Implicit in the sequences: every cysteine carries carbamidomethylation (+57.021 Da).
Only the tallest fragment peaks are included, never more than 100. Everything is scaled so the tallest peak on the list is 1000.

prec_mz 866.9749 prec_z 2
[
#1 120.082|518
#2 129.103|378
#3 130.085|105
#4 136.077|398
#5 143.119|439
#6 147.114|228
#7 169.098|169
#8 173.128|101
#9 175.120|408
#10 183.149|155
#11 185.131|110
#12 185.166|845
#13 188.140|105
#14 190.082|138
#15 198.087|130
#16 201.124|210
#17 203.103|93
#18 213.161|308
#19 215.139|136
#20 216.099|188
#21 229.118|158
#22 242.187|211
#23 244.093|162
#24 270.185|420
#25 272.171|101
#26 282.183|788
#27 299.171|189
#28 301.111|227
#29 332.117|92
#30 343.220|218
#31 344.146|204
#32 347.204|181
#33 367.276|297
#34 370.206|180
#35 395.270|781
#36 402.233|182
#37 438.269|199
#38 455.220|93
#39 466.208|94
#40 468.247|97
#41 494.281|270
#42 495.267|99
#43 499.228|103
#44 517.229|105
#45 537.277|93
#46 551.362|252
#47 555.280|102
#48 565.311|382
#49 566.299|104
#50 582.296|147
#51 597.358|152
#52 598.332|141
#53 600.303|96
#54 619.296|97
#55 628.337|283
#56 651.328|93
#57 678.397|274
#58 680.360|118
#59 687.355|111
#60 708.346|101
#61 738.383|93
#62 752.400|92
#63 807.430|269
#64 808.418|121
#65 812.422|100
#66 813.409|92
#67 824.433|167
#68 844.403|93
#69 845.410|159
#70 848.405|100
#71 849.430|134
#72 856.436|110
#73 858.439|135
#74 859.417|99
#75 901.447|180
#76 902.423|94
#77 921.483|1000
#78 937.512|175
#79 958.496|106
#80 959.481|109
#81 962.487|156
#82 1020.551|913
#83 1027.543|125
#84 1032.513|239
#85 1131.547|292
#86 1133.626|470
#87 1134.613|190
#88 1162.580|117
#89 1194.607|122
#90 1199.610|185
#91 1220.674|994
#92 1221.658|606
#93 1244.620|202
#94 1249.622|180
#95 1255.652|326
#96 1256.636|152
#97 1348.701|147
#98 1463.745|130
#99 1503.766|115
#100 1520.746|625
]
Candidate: VIGN(deam)QSLVNELAFTAR, 0.85; alternatively VIGNQ(deam)SLVNELAFTAR, 0.10
Formula: C76H125N21O25
Calculated monoisotopic mass: 1731.9155 Da
Mass error: +11.4 ppm
Matched intensity: 46%
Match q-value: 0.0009
Organism: Homo sapiens
Measured neutral mass: 1731.935 Da
Order not fixed by the main ion series: V1-I2, T14-A15
Peak labels for the leading candidate:
y1 +R 175.120
y3 +TA 347.204
y4 +F 494.281
y5 +A 565.311
y6 +L 678.397
y7 +E 807.430
y8 +N 921.483
y9 +V 1020.551
y10 +L 1133.626
y11 +S 1220.674
y12 +Q 1348.701
y13 +N(deam) 1463.745
y14 +G 1520.746
b2 +VI 213.161
b3 +G 270.185
b6 +N(deam)QS 600.303
y14-NH3 1503.766
y15-H2O(2+) 808.418
b6-H2O 582.296
b12-H2O 1221.658
a2 185.166
a3 242.187
prec-NH3(2+) 858.439
int SL-CO 173.128
int LA 185.131
int QS-H2O 198.087
int SL 201.124
int QS 216.099
int N(deam)Q 244.093
Imm-F 120.082

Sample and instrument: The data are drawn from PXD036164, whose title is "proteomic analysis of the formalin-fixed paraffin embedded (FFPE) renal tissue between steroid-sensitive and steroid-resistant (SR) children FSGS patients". Derived from Homo sapiens. Recorded for this sample: material: kidney biopsy, formalin-fixed paraffin-embedded; clinical group: focal segmental glomerulosclerosis (children). Peptides were produced with trypsin as the protease. Setup: Q Exactive HF, HCD.